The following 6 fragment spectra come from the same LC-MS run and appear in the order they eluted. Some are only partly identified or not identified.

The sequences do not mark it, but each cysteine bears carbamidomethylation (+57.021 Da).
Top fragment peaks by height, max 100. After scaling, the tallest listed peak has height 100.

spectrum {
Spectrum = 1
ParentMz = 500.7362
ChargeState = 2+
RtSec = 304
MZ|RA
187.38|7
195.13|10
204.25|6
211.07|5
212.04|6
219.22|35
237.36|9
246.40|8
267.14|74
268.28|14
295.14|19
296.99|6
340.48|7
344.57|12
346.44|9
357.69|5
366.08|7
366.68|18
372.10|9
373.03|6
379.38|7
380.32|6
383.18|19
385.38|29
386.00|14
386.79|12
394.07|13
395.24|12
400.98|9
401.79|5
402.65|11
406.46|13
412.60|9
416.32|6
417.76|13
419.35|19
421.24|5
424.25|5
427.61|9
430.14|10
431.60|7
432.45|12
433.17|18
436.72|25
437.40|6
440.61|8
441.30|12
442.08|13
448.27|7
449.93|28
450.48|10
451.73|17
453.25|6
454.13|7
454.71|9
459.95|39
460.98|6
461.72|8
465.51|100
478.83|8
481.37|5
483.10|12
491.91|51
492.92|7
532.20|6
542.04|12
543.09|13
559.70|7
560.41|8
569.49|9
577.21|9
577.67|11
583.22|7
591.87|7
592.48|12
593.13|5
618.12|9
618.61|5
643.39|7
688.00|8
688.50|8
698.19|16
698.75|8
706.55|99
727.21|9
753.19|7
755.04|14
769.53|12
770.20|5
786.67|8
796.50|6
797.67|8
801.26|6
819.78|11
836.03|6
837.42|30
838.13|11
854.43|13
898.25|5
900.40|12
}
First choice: YMEGHHVK
P(correct): 0.85
Formula: C44H65N13O12S; Share of listed intensity explained: 25%; From protein: Mitochondrial import inner membrane translocase subunit TIM50 (Timm50, Q9D880)
Matched peaks:
y(2)+	246.40
a(2)+	267.14
b(2)+	295.14
y(3)+	383.18
b(3)+	424.25
b(4)+	481.37
precursor-H2O++	491.91
y(5)+	577.21
b(5)+	618.12
y(6)+	706.55
y(7)+	837.42
b(7)+	854.43

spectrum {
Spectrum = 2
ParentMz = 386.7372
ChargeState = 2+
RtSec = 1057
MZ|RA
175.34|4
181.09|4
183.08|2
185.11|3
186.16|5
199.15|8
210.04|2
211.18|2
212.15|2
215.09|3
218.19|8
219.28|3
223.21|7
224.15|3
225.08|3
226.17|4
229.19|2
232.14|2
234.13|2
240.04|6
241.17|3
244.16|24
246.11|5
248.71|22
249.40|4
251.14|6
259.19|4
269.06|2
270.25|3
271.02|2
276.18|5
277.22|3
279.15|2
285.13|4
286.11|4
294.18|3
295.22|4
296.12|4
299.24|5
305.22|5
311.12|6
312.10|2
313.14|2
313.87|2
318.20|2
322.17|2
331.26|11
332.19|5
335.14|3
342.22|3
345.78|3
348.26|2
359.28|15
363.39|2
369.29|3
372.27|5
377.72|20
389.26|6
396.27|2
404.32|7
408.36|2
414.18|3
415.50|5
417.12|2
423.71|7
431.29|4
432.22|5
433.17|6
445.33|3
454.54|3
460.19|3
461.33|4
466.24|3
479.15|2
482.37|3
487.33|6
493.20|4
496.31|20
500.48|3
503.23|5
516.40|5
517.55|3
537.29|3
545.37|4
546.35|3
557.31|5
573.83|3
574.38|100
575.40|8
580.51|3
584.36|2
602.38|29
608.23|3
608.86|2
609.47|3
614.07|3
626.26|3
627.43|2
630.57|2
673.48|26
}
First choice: VVGQLTR
P(correct): 0.95
Formula: C33H61N11O10; Share of listed intensity explained: 29%; From protein: PRKC apoptosis WT1 regulator protein (Pawr, Q925B0)
Matched peaks:
b(2)+	199.15
y(2)+	276.18
precursor-H2O++	377.72
y(3)+	389.26
y(5)+	574.38
y(5)+ 13C	575.40
y(6)+	673.48

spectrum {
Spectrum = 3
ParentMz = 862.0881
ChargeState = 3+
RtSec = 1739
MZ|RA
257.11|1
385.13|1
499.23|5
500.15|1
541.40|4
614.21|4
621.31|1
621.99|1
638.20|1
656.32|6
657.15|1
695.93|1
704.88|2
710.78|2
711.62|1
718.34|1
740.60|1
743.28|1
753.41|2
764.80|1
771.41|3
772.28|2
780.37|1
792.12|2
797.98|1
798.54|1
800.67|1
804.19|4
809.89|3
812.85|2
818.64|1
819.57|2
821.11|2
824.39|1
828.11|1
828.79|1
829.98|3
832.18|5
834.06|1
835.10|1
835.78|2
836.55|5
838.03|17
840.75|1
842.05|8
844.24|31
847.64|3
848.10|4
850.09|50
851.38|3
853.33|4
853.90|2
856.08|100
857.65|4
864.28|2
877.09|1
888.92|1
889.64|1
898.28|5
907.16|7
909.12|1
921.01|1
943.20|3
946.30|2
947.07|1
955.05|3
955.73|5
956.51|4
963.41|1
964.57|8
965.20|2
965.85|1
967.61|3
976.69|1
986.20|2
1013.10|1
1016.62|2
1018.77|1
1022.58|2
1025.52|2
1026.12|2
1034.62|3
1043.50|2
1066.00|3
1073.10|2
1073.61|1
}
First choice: no reliable match

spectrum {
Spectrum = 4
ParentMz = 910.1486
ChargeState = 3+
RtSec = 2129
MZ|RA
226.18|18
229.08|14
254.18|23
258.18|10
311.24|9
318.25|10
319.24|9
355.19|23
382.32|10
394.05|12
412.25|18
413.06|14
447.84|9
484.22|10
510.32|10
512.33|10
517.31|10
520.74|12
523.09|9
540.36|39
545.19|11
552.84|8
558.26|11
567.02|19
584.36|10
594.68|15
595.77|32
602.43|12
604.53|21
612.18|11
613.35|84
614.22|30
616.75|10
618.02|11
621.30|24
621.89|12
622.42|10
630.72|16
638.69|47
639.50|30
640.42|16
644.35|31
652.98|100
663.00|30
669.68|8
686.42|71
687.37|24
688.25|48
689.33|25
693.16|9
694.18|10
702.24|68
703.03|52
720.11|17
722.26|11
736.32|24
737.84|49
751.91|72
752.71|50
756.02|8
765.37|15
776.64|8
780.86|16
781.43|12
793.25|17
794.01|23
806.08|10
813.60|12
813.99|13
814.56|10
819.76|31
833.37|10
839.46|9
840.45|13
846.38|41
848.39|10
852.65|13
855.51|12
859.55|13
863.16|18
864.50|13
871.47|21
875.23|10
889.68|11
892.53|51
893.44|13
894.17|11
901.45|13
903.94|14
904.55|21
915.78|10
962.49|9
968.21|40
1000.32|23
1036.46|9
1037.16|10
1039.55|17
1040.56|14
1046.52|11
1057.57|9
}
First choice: no reliable match

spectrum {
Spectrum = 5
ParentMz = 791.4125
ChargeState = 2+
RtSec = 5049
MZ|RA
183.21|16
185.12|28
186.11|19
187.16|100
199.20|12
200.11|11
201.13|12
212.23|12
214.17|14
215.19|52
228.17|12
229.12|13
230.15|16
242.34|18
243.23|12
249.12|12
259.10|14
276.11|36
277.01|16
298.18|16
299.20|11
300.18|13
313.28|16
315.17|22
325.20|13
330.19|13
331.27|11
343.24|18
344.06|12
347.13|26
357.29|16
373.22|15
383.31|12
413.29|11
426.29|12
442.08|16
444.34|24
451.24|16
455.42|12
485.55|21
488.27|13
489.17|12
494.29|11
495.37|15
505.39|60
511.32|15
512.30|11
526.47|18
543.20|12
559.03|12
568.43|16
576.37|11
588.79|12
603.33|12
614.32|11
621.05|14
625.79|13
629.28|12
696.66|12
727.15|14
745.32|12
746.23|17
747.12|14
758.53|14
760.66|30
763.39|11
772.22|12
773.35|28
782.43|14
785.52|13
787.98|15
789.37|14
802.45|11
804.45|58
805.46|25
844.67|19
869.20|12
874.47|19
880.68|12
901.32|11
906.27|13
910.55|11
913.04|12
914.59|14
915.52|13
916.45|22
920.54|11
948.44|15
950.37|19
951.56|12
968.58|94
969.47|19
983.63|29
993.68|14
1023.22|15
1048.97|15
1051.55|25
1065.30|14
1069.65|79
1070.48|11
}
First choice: not identified

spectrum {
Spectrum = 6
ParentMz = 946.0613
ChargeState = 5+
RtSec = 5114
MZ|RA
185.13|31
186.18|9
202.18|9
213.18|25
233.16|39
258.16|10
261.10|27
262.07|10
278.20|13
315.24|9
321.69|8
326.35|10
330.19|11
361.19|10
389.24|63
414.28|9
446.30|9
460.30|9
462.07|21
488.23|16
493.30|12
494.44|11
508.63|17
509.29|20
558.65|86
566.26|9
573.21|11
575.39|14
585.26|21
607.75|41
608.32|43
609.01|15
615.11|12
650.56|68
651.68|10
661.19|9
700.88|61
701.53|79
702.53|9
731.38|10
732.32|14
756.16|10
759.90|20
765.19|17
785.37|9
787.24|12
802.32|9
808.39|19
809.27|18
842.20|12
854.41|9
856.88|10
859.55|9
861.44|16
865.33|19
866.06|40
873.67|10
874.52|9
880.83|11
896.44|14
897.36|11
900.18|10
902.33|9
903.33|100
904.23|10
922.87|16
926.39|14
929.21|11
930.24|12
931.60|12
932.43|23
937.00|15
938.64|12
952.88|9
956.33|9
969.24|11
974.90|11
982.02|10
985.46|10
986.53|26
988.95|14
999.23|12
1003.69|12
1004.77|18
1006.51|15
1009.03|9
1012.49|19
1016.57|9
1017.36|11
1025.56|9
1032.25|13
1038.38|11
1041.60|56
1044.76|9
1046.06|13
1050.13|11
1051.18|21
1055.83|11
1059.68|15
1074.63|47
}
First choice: unknown

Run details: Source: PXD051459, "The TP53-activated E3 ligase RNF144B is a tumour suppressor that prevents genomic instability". Sample organism: Mus musculus. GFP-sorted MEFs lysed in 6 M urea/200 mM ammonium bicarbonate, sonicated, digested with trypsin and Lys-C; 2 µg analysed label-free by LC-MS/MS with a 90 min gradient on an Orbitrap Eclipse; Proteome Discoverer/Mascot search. Recorded for this sample: material: oncogene-expressing (E1A, HRas G12V) mouse embryonic fibroblasts; genotype: Rnf144b knockdown (shRNA); medium: DMEM with 10% FBS. Cleaved with trypsin. Acquired on Orbitrap Eclipse with HCD. Fragment masses are of low resolution, good to about 0.5 m/z.